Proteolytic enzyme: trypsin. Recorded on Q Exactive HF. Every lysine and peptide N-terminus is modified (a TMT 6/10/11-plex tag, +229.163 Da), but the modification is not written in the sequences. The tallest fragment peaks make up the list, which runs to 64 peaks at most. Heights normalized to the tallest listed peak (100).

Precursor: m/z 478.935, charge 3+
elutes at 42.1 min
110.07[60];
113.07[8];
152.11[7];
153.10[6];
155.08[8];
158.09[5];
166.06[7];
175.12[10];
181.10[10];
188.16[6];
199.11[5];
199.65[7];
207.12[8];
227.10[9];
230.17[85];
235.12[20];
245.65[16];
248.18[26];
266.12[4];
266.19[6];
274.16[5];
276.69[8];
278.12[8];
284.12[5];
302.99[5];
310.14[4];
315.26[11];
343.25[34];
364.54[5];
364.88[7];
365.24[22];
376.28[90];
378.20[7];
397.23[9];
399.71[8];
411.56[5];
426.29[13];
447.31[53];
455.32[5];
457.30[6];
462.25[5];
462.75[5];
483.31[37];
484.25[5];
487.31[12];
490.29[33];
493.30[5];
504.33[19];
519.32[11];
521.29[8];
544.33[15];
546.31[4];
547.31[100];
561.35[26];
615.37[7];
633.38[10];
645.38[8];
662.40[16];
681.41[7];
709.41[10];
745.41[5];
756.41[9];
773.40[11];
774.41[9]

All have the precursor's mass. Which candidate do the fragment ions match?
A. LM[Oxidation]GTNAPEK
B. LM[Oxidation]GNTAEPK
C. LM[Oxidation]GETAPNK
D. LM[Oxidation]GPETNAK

Option: D; peptide: LM[Oxidation]GPETNAK.

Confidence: 0.99
Interpreted peaks:
155.08: int GP
199.11: int PE-CO
227.10: int PE
230.17: tag ion
284.12: int GPE
315.26: a(1)
343.25: b(1)
376.28: y(1)
426.29: b(2)-CH4SO
447.31: y(2)
483.31: b(3)-CH4SO
490.29: b(2)
519.32: a(3)
544.33: y(3)-NH3
547.31: b(3)
561.35: y(3)
645.38: y(4)-NH3
662.40: y(4)
709.41: b(5)-CH4SO
745.41: a(5)
773.40: b(5)
774.41: y(5)-NH3